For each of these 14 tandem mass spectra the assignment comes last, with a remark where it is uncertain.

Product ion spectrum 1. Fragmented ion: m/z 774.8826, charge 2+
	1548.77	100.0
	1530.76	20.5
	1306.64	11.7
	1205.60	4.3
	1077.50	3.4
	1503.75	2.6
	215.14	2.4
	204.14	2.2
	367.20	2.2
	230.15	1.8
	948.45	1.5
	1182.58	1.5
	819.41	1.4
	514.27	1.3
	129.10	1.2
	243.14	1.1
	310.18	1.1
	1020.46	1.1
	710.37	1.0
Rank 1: unidentified

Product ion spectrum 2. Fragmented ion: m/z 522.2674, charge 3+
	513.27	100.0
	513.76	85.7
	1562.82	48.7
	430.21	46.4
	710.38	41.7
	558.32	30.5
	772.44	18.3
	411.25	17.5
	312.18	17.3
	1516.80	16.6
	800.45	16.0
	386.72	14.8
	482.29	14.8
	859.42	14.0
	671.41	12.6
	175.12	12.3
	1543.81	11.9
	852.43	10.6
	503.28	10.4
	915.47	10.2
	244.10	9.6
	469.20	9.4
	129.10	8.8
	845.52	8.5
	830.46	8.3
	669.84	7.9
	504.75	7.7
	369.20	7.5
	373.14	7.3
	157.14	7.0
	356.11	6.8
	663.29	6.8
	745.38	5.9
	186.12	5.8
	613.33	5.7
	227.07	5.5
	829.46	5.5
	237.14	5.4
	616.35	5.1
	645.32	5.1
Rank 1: VHSLTEANPMLGHR as its M+3 isotope (75%); or VHSLTEAN[+0.9840]PMLGHR as its M+2 isotope (15%)
The extra dalton could be deamidation or an isotope peak.
Fragment annotation (first sequence):
- y6, 710.38
- y2, 312.18
- y4, 482.29
- y1, 175.12
- b8, 852.43
- y3, 369.20
- y5, 613.33
- b2, 237.14

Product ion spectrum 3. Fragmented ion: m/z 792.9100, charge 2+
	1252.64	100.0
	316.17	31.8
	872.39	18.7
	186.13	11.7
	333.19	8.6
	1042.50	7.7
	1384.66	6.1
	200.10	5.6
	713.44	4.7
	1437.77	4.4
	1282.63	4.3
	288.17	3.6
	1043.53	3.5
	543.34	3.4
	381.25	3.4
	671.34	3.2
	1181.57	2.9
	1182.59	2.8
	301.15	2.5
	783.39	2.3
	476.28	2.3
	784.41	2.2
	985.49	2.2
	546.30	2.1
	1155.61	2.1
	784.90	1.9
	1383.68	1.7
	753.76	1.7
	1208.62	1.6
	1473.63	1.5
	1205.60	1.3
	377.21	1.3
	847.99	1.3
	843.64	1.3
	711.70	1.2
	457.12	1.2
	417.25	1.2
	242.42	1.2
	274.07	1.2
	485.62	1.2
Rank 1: FK[+57.0215]PIGLPNNEENR (35%); or anything else (65%)
Fragment annotation:
- y11, 1252.64
- b2-NH3, 316.17
- y7, 872.39
- b2, 333.19
- y9, 1042.50
- b6, 713.44
- y12, 1437.77
- b4, 543.34
- PIGL internal, 381.25
- p-NH3²⁺, 784.41
- y8, 985.49

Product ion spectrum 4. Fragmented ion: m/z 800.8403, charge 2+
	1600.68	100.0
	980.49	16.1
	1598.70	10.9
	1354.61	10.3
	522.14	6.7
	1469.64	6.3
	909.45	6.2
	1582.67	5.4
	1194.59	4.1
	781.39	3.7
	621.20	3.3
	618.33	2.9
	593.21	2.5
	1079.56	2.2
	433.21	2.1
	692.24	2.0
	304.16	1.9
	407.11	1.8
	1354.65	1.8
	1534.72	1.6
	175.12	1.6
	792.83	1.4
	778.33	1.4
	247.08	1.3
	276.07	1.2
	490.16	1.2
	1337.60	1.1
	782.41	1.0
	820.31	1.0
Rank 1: MDC[+57.0215]DVAQYK[+57.0215]EER (75%); or anything else (25%)
Fragment annotation:
- p, 1600.68
- y7, 980.49
- y10, 1354.61
- b4, 522.14
- y11, 1469.64
- y6, 909.45
- y9, 1194.59
- y5, 781.39
- b5, 621.20
- y4, 618.33
- a5, 593.21
- y8, 1079.56
- y3, 433.21
- b6, 692.24
- y2, 304.16
- b3, 407.11
- y1, 175.12
- b2, 247.08
- DC[+57.0215]DV internal, 490.16
- y10-NH3, 1337.60

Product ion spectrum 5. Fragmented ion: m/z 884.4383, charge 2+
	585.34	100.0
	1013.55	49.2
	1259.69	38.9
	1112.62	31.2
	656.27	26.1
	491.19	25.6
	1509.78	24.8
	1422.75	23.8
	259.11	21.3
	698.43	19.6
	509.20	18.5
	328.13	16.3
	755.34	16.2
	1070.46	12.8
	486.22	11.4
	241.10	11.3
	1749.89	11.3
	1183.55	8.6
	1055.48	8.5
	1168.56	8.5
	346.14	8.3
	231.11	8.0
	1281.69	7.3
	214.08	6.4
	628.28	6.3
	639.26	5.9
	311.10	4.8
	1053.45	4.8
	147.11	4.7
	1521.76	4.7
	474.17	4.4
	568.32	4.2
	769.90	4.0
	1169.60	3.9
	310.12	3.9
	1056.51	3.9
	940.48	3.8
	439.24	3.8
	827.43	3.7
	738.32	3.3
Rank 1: [+57.0215]-NSSYFVEWIPNNIK (45%); or anything else (55%)
Fragment annotation:
- y5, 585.34
- y8, 1013.55
- y10, 1259.69
- y9, 1112.62
- b5, 656.27
- b4-H2O, 491.19
- y12, 1509.78
- y11, 1422.75
- b2, 259.11
- y6, 698.43
- b4, 509.20
- b3-H2O, 328.13
- b6, 755.34
- b8, 1070.46
- b2-H2O, 241.10
- b9, 1183.55
- b3, 346.14
- a2, 231.11
- b8-NH3, 1053.45
- y1, 147.11
- y5-NH3, 568.32
- IPNN internal, 439.24

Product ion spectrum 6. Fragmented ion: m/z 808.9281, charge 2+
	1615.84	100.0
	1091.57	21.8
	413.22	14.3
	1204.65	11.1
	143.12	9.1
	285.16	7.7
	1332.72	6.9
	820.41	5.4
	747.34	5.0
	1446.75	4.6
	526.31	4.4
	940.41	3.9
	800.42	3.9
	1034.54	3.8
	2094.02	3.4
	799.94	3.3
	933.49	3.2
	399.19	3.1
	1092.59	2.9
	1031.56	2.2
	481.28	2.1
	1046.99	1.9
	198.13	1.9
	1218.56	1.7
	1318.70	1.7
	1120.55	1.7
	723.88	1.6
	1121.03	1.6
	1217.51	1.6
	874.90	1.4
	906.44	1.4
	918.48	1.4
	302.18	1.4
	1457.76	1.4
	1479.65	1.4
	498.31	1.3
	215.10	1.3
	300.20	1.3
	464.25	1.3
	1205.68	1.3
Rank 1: [+57.0215]-INQIGTITEATEAAK (85%); or anything else (15%)
Molecular formula: C68H117N19O26
Theoretical neutral mass: 1615.8417 Da
Intensity explained: 40%
Cleavages seen: 7 of 14
Fragment annotation:
- y11, 1091.57
- b3, 413.22
- y12, 1204.65
- a1, 143.12
- b2, 285.16
- y13, 1332.72
- y8, 820.41
- y14, 1446.75
- b4, 526.31
- p-NH3²⁺, 800.42
- y10, 1034.54
- p-H2O²⁺, 799.94
- y9, 933.49
- y14²⁺, 723.88

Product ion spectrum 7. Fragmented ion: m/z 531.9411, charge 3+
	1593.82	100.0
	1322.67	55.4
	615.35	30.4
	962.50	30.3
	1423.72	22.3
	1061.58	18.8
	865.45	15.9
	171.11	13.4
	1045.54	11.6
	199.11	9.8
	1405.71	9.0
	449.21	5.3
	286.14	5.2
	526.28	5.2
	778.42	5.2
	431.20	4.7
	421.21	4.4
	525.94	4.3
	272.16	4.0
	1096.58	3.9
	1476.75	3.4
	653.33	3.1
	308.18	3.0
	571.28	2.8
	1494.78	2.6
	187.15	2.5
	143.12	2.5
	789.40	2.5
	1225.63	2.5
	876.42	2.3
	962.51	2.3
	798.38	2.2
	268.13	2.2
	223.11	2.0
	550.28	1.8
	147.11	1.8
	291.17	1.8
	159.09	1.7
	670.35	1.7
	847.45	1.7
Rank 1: VATPEQAQVVHAGMR (60%); or anything else (40%)
Fragment annotation:
- y12, 1322.67
- y13, 1423.72
- b2, 171.11
- y13-H2O, 1405.71
- y5²⁺, 286.14
- p-H2O³⁺ isotope, 526.28
- p-H2O³⁺, 525.94
- b3, 272.16
- y10, 1096.58
- y14-H2O, 1476.75
- y6-NH3, 653.33
- y5, 571.28
- a2, 143.12
- y11, 1225.63
- y6, 670.35

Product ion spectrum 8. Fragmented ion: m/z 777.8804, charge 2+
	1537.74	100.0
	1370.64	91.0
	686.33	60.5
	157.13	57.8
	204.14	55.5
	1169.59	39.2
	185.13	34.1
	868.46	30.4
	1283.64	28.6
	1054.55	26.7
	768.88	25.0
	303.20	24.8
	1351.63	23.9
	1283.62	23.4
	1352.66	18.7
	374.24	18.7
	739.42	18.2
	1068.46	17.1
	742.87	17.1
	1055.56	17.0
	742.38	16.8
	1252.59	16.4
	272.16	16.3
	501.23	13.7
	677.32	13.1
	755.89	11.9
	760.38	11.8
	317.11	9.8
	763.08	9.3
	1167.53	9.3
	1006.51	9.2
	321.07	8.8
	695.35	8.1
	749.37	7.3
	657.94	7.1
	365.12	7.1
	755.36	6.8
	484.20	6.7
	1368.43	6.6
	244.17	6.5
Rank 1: unassigned

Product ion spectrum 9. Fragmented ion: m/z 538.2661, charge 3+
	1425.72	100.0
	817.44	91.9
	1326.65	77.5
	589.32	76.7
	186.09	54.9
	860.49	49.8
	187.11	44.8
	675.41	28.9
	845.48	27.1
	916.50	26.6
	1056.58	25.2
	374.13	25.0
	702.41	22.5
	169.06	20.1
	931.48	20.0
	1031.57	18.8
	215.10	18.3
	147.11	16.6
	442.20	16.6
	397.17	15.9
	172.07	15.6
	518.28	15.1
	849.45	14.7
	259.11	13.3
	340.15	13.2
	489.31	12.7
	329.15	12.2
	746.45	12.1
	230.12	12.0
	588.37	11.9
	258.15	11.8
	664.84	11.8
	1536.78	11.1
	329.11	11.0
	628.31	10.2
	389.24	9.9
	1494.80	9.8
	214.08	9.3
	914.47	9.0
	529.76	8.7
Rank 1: GQVASDHPSWSAIQK as its M+2 isotope (45%); or GQVASDHPSWSAIQ[+0.9840]K as its M+1 isotope (5%); or anything else (50%)
The extra dalton could be deamidation or an isotope peak.
Fragment annotation (first sequence):
- y13, 1425.72
- y12, 1326.65
- b2, 186.09
- y8, 916.50
- b2-NH3, 169.06
- y1, 147.11
- y2-NH3, 258.15
- y11²⁺, 628.31

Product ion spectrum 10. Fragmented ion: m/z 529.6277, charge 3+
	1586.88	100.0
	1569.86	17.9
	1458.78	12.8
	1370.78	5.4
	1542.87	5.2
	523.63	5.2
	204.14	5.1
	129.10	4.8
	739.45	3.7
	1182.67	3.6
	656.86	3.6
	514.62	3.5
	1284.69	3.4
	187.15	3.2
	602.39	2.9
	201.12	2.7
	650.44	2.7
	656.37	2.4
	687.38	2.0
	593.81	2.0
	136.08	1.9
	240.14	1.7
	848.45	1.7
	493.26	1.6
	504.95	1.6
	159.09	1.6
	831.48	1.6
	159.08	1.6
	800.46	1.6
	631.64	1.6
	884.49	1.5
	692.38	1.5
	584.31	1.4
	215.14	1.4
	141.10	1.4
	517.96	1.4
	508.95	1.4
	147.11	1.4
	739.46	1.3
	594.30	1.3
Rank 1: no confident match

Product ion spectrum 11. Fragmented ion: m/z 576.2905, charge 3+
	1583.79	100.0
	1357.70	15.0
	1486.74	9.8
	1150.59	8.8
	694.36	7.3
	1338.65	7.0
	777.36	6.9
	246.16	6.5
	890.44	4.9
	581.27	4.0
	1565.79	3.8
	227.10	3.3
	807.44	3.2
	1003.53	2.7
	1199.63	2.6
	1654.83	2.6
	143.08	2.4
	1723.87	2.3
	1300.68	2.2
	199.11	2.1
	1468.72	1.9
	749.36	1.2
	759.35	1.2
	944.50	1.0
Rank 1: AAPEGTGPTHIIGYDAR as its M+1 isotope (99%)
Molecular formula: C75H116N22O25
Theoretical neutral mass: 1724.8482 Da
Intensity explained: 83%
Cleavages seen: 11 of 16
Fragment annotation:
- y15, 1583.79
- y13, 1357.70
- y14, 1486.74
- y6, 694.36
- y2, 246.16
- y5, 581.27
- y15-H2O, 1565.79
- PE internal, 227.10
- y7, 807.44
- y11, 1199.63
- y16, 1654.83
- b2, 143.08
- y12, 1300.68
- PT internal, 199.11
- y14-H2O, 1468.72
- y8, 944.50

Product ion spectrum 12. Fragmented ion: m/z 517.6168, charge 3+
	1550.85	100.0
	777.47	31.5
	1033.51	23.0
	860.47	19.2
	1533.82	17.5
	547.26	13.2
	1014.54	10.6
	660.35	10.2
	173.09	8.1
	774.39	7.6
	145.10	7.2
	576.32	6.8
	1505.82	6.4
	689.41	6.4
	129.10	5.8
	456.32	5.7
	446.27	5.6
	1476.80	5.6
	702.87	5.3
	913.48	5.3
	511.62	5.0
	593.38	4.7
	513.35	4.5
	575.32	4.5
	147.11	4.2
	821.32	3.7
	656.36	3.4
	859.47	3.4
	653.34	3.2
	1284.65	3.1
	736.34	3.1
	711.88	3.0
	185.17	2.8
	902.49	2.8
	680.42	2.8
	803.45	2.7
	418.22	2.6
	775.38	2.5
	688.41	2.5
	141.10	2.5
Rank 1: KTM[+57.0215]EINPSHPIVK (70%); or anything else (30%)
Fragment annotation:
- p, 1550.85
- y7, 777.47
- b4, 547.26
- b5, 660.35
- b6, 774.39
- y1-H2O, 129.10
- y4, 456.32
- b12²⁺, 702.87
- p-H2O³⁺, 511.62
- y5, 593.38
- y1, 147.11
- b11²⁺, 653.34
- y12²⁺, 711.88
- y6, 680.42
- b3, 418.22

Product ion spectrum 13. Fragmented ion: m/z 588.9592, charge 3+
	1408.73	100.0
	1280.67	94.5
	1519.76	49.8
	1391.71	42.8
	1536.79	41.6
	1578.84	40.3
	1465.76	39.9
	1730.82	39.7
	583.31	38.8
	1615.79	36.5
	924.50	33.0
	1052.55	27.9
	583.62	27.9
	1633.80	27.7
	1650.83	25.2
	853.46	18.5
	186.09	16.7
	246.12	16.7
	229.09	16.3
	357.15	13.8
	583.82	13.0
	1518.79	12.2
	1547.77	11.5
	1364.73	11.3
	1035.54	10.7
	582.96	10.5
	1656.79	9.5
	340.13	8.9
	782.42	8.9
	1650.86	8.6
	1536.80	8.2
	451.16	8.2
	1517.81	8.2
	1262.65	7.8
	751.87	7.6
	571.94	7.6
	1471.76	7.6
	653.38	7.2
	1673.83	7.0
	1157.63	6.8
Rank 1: unknown

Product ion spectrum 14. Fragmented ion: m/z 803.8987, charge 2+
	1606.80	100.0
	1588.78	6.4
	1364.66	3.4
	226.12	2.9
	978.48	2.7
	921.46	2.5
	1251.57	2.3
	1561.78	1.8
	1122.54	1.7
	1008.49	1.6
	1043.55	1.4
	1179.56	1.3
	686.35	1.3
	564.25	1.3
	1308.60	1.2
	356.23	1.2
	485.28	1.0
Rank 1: [+57.0215]-GKLENSPFIEQC[+57.0215]K (40%); or GK[+57.0215]LENSPFIEQC[+57.0215]K (35%); or anything else (25%)
Same sequence; the site is what is uncertain.
Fragment annotation (first sequence):
- p, 1606.80
- y11, 1364.66
- b2-NH3, 226.12
- y7, 921.46
- y10, 1251.57
- y9, 1122.54
- y8, 1008.49
- b9, 1043.55
- b6, 686.35
- y4, 564.25
- b3, 356.23
- b4, 485.28

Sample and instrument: The sample was prepared from Diplonema papillatum. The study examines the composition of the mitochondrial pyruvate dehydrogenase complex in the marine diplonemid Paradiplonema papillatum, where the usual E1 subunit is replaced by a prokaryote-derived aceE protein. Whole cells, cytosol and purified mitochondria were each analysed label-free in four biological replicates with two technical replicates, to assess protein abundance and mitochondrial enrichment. The peptides come from proteins digested with trypsin. Acquisition instrument: LTQ Orbitrap Elite. Where isotope peaks gave a fragment's charge, it was converted to its singly charged m/z.